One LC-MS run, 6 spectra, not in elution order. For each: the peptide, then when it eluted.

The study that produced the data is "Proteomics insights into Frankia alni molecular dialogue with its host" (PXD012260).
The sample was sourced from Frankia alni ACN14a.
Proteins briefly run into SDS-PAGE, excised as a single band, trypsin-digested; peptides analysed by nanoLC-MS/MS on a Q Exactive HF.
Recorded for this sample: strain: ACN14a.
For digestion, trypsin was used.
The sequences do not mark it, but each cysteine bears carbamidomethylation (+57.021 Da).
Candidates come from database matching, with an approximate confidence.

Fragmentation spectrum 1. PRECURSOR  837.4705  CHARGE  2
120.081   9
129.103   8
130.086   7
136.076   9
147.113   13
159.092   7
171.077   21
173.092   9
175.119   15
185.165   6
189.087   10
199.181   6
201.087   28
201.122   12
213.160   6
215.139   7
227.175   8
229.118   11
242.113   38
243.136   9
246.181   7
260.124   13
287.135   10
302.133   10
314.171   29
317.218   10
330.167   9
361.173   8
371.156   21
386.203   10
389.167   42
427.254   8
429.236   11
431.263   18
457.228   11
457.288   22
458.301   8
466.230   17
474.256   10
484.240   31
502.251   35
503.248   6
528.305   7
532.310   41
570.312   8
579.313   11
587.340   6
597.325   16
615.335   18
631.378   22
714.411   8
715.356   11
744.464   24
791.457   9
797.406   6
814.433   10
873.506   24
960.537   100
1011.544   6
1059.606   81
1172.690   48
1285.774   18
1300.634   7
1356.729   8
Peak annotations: y1+ +K (147.113), y2+ +V (246.181), y3+ +A (317.218), y4+ +N (431.263), y5+ +T (532.310), y6+ +V (631.378), y7+ +L (744.464), y8+ +E (873.506), y9+ +S (960.537), y10+ +V (1059.606), y11+ +L (1172.690), y12+ +L (1285.774), b2+ +ST (189.087), b3+ +A (260.124), b4+ +E (389.167), b5+ +L (502.251), b6+ +L (615.335), b7+ +V (714.411), y1-H2O+ (129.103), y1-NH3+ (130.086), b2-H2O+ (171.077), b3-H2O+ (242.113), b4-H2O+ (371.156), b5-H2O+ (484.240), b6-H2O+ (597.325), a4+ (361.173), a5+ (474.256), a6+ (587.340), int(TA) (173.092), int(LV-CO) (185.165), int(LL-CO) (199.181), int(AE) (201.087), int(VT) (201.122), int(LV) (213.160), int(EL-CO) (215.139), int(LL) (227.175), int(EL) (243.136), int(TNA) (287.135), int(TAE) (302.133), int(AEL) (314.171), int(SEL) (330.167), int(VTNA) (386.203), int(AELL) (427.254), int(LVSE) (429.236)
Proposed peptides:
1. STAELLVSELVTNAVK (0.99)
RT: 59.3 min

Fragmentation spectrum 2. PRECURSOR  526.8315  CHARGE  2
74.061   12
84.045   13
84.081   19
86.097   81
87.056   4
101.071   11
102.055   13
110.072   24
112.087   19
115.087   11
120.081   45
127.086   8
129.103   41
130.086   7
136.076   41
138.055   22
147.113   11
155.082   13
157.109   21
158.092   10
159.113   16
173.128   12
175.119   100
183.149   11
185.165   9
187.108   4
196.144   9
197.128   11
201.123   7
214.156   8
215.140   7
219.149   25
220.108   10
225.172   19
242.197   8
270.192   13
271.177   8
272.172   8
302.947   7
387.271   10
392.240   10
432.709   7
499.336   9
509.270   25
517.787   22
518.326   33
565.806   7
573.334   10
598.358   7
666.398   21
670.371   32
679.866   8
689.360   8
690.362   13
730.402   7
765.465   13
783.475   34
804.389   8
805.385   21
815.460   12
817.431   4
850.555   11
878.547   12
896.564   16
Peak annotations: y1+ +R (175.119), y3+ +VL (387.271), y5+ +GE (573.334), y7+ +PI (783.475), y7++ (392.240), y8+ +I (896.564), b2+ +RI (270.192), b6+ (666.398), b7+ +V (765.465), b8+ +L (878.547), y1-H2O+ (157.109), y1-NH3+ (158.092), y2-NH3+ (271.177), a2+ (242.197), a8+ (850.555), precursor-NH3++ (518.326), imm. E-H2O (84.045), imm. L/I (86.097), imm. E (102.055), imm. R-NH3 (112.087)
Proposed peptides:
1. RIPIGEVLR (0.99)
RT: 34.5 min

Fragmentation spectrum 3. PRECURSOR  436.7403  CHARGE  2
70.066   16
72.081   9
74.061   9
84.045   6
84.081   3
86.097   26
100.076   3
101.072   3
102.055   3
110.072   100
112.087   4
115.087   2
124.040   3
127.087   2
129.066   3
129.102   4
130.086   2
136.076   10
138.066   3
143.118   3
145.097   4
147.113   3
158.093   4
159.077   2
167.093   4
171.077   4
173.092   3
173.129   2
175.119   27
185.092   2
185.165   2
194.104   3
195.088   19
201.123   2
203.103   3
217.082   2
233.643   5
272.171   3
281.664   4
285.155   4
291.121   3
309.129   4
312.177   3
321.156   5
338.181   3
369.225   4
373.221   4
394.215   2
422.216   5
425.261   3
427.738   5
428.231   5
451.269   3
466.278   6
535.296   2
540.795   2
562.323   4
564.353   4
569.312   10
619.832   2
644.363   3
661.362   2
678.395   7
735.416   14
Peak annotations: y1+ +R (175.119), y2+ +Y (338.181), y3+ +I (451.269), y4+ +L (564.353), y5+ +N (678.395), y6+ +G (735.416), b2+ +HG (195.088), b3+ +N (309.129), b4+ +L (422.216), b5+ +I (535.296), y1-NH3+ (158.093), y2-NH3+ (321.156), y5-NH3+ (661.362), b3-H2O+ (291.121), a2+ (167.093), precursor-H2O++ (427.738), precursor-NH3++ (428.231), int(GNL) (285.155), imm. L/I (86.097), imm. H (110.072), imm. R-NH3 (112.087), imm. Y (136.076)
Proposed peptides:
1. HGNLIYR (0.99)
RT: 16.9 min

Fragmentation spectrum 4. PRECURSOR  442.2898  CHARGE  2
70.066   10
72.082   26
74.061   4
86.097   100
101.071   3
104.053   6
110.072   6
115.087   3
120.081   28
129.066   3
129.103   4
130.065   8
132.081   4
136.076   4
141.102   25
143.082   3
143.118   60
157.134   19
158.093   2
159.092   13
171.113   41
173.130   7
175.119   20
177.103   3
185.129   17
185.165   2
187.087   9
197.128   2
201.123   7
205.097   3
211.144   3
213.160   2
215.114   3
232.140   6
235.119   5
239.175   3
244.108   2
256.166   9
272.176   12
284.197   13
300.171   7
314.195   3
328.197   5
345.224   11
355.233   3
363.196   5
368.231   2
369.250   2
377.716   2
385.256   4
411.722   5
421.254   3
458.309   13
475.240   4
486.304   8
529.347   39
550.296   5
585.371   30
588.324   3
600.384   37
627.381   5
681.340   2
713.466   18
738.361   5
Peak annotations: y1+ +R (175.119), y2+ +G (232.140), y3+ +I (345.224), y4+ +I (458.309), y5+ +A (529.347), y6+ +A (600.384), y7+ +L (713.466), b2+ +AV (171.113), b3+ +L (284.197), b4+ +A (355.233), y1-NH3+ (158.093), y2-NH3+ (215.114), y3-NH3+ (328.197), a2+ (143.118), int(AA-CO) (115.087), int(AA) (143.082), int(LA-CO) (157.134), int(LA) (185.129), int(VL-CO) (185.165), int(VL) (213.160), int(LAA) (256.166), int(LAAI) (369.250), imm. V (72.082), imm. L/I (86.097)
Proposed peptides:
1. AVLAAIIGR (0.99)
Probably mixed in: FGMEVFR (2+, m/z 443.22): b2+ (205.097), y3+ (421.254), y4+ (550.296), y5+ (681.340), y6+ (738.361)
RT: 46.9 min

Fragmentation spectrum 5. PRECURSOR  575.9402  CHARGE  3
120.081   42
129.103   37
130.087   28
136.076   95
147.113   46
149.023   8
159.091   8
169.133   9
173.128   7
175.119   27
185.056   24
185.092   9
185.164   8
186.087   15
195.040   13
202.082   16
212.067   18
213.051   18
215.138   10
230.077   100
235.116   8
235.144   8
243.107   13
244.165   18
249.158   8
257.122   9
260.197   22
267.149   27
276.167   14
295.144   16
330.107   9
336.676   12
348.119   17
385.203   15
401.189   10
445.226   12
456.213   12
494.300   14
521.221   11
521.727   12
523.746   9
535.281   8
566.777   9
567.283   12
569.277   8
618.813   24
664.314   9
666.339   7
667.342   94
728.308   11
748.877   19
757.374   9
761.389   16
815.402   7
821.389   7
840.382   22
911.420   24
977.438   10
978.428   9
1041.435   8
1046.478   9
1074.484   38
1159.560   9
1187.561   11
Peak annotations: y1+ +K (147.113), y2+ +I (260.197), y4+ +AY (494.300), y6+ +GD (666.339), y10++ (569.277), y11++ +V (618.813), y12++ +P (667.342), y13++ +Y (748.877), b2+ +DN (230.077), y1-H2O+ (129.103), y1-NH3+ (130.087), b2-H2O+ (212.067), b2-NH3+ (213.051), b9-H2O++ (521.727), a2+ (202.082), imm. Y (136.076)
Proposed peptides:
1. DNYPVDREAGDAYIK (0.99)
RT: 32.4 min

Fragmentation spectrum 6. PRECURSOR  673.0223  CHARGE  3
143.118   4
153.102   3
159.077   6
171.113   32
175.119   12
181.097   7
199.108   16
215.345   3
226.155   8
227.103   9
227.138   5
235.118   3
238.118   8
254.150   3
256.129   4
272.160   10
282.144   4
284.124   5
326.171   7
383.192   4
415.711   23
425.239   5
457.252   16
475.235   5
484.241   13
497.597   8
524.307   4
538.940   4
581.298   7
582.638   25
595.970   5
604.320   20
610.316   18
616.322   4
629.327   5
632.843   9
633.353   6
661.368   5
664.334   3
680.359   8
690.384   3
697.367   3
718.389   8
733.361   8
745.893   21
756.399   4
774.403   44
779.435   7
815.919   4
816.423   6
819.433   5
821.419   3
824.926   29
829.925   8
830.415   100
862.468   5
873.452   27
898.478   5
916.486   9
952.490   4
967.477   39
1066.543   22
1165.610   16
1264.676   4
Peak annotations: y1+ +R (175.119), y4+ +PQG (457.252), y5+ +F (604.320), y6+ +E (733.361), y7+ +P (830.415), y7++ (415.711), y8+ +H (967.477), y8++ (484.241), y9+ +V (1066.543), y10+ +V (1165.610), y11+ +V (1264.676), y11++ (632.843), y12++ +E (697.367), y13++ +P (745.893), y14++ +G (774.403), y15++ +T (824.926), y16++ +P (873.452), y16+++ (582.638), y17+++ +T (616.322), y18++ +G (952.490), b2+ +LG (171.113), b3+ +T (272.160), y8-H2O++ (475.235), y15-H2O++ (815.919), b2-H2O+ (153.102), b3-H2O+ (254.150), a2+ (143.118), int(GT) (159.077), int(TP-H2O) (181.097), int(TP) (199.108), int(PE) (227.103), int(HP) (235.118), int(GTP-H2O) (238.118), int(GTP) (256.129), int(GPE) (284.124), int(PEV) (326.171), int(GPEV) (383.192), int(PEVV) (425.239), int(PEVVV) (524.307), int(PEVVVH) (661.368), y15-H2O++ isotope (816.423)
Proposed peptides:
1. LGTPTGPEVVVHPEFPQGR (0.99)
RT: 42.3 min